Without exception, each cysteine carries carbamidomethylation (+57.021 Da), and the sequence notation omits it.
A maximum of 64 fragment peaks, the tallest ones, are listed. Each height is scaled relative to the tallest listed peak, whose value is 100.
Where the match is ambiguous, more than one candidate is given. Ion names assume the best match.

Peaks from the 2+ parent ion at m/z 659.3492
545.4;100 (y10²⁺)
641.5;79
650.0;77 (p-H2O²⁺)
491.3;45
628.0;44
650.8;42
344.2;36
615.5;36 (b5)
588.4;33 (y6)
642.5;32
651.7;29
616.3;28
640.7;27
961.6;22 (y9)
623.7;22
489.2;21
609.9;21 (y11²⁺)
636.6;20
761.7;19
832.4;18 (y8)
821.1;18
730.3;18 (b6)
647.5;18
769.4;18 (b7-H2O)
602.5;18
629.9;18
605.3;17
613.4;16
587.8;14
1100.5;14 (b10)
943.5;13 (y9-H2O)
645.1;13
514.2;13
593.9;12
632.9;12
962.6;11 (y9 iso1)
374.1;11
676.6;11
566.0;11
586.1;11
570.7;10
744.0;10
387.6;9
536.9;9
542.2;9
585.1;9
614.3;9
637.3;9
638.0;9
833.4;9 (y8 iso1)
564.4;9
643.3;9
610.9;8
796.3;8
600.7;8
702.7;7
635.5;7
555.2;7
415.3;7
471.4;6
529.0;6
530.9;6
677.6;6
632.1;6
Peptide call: VEKEEDGTLVAK
Chance of being right: 99%
Chemical formula: C56H96N14O22
Mass error: +1.1 ppm
Backbone bonds with an ion: 7 of 11
Protein: Protein adenylyltransferase SelO, mitochondrial (Selenoo, Q9DBC0)
Organism: Mus musculus
Precursor neutral mass: 1316.684 Da

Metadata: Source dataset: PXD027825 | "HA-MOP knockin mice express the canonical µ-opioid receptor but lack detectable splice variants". Sample: Mus musculus. Experimental condition: material: brain HA immunoprecipitate, HA-MOP gel band; genotype: HA-MOP knock-in (HA-tagged Oprm1); treatment: morphine; dose: 30 mg/kg i.p; time: 30 min; extract: anti-HA immunoprecipitation, in-gel tryptic digest. Digestion protease: trypsin. Instrument: LTQ Orbitrap Velos (fragmentation by CID). Expect fragment mass errors of up to 0.5 m/z.